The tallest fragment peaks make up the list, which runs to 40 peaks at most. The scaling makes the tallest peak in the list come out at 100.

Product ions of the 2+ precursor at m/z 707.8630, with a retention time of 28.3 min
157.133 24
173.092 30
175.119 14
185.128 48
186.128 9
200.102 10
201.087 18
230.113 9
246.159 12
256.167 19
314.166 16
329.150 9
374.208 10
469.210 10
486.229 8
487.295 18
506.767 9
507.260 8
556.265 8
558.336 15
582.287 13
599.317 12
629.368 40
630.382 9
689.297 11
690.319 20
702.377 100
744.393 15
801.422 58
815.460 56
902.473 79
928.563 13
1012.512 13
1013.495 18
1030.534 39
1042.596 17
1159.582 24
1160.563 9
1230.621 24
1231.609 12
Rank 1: ALAEQTGDAALQAR (strong, 90%)
PTMs: none
Intensity explained: 62%
Bond coverage: 12 of 13
Cleavage: one end was not made by the enzyme
Order taken from the database: A1-L2
Peak identities:
mz,ion
175.119,y1
246.159,y2
374.208,y3
487.295,y4
558.336,y5
629.368,y6
744.393,y7
801.422,y8
902.473,y9
1030.534,y10
1159.582,y11
1230.621,y12
185.128,b2
256.167,b3
1012.512,y10-H2O
1013.495,y10-NH3
506.767,y10-H2O++
507.260,y10-NH3++
157.133,a2
173.092,internal-AE-CO
200.102,internal-QA
201.087,internal-AE
230.113,internal-QT

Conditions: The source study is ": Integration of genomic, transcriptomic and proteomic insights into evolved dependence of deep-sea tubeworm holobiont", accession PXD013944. Metaproteomic profiling of the symbiont-bearing trophosome of a methane-seep tubeworm, integrated with symbiont genome and holobiont transcriptome data, to study host-symbiont interdependence. Trophosome tissue from three individuals served as replicates; there are no experimental treatment groups. Conditions of this sample: organism: Paraescarpia echinospica with endosymbiont; material: trophosome; setting: deep-sea cold seep. The peptides result from digestion with trypsin. Run on LTQ Orbitrap.